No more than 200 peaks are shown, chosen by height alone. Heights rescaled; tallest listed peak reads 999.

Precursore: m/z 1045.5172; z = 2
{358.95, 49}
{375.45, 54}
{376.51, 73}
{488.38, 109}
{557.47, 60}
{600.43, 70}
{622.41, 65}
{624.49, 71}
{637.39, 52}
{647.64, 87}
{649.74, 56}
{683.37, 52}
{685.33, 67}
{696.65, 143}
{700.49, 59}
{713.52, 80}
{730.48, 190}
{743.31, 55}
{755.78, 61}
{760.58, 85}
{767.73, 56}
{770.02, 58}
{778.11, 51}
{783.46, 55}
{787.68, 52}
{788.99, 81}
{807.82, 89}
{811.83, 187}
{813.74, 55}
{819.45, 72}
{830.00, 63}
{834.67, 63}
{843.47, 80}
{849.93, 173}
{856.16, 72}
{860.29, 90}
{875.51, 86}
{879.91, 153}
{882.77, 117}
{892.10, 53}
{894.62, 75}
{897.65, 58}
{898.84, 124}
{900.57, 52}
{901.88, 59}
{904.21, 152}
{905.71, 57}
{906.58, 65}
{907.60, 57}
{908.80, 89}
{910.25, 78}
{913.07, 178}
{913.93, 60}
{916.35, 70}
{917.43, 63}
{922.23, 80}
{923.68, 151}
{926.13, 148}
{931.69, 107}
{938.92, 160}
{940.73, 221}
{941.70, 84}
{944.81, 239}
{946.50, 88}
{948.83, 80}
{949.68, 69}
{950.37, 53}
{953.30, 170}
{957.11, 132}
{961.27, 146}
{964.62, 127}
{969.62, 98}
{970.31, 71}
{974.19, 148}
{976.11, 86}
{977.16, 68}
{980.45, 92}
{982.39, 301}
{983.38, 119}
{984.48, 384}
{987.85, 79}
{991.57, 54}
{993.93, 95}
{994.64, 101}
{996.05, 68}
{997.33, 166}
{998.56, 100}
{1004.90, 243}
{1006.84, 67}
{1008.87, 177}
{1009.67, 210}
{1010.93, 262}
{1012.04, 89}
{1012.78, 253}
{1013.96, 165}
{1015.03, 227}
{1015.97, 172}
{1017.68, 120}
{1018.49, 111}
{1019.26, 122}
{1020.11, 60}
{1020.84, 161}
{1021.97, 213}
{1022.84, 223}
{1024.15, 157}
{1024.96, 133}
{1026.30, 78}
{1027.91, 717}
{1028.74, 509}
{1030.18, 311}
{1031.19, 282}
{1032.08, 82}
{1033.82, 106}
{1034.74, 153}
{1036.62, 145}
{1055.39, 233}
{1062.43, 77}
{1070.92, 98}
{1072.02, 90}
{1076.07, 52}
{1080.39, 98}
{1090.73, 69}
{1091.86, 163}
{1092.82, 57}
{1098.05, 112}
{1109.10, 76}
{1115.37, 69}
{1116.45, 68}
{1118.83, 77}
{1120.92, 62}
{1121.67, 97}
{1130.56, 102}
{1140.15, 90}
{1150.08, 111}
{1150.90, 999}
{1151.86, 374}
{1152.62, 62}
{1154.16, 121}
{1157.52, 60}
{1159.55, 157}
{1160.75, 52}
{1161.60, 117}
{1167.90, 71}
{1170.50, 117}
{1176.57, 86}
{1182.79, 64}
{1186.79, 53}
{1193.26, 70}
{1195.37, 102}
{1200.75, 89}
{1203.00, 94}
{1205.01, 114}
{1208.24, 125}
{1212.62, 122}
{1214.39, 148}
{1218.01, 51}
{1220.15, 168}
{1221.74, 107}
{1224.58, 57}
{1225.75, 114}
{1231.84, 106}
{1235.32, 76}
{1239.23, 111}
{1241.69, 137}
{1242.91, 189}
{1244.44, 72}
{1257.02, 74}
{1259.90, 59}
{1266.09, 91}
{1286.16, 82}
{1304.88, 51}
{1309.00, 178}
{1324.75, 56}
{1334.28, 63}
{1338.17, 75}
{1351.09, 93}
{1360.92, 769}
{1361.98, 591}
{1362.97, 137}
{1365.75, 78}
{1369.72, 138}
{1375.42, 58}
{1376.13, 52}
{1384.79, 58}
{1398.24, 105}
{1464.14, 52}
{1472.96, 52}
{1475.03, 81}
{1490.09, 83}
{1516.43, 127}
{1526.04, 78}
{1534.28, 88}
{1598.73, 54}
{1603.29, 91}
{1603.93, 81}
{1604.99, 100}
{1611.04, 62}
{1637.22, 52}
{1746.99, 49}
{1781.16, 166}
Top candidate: M[+15.9949]LNLNQPLPAGGTGDDAVYK
Confidence: 90%
Competing matches: none
Modified residues: oxidation on M1
Calculated monoisotopic mass: 2089.0150 Da
Error: +2.3 ppm
Backbone bonds with an ion: 8 of 19
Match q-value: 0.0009
Neutral mass: 2089.020 Da
Order not shown by the fragments: M1-N3, N5-Q6, P7-L8, P9-A10, G11-T13, G14-D16, A17-V18, Y19-K20
Assigned peaks: {"375.45": "b3", "488.38": "b4", "713.52": "b6-NH3", "730.48": "b6", "767.73": "y7", "923.68": "b8-NH3", "940.73": "b8", "941.70": "b8 M+1", "982.39": "y10", "983.38": "y10 M+1", "1009.67": "a9", "1020.84": "b9-NH3", "1090.73": "b10-H2O", "1150.90": "y12", "1151.86": "y12 M+1", "1360.92": "y14", "1361.98": "y14 M+1", "1611.04": "b16", "1781.16": "b18"}

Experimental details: This one is from Selaginella moellendorffii. Sample conditions: run type: fraction series; material: green tissue; extract: native protein extract, size exclusion chromatography; fraction: SEC fraction 12. The proteins underwent trypsin digestion. The peptides were measured on Orbitrap Fusion Lumos. Fragment tolerance: 0.5 m/z.